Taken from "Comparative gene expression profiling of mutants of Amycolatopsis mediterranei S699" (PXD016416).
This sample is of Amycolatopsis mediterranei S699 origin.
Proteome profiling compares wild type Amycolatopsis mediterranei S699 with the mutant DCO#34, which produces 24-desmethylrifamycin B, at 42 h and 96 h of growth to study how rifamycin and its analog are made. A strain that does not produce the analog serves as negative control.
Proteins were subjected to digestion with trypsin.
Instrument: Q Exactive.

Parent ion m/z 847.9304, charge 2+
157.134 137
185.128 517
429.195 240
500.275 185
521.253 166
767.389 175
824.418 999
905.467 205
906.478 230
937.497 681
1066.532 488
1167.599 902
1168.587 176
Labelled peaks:
mz,ion
521.253,y5
767.389,y7 +FV
824.418,y8 +G
937.497,y9 +L
1066.532,y10 +E
1167.599,y11 +T
185.128,b2 +LA
429.195,b4 +ED
157.134,a2
Rank 1: LAEDVTELGFVESSAK - 99%
Intensity explained: 84%
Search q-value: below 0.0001
Protein: Translation initiation factor IF-3 (infC, A0A9R0UBG6)
Position in protein: 128-143
Observed mass: 1693.846 Da
Order not fixed by the main ion series: L1-A2, E3-D4, F10-V11, E12-K16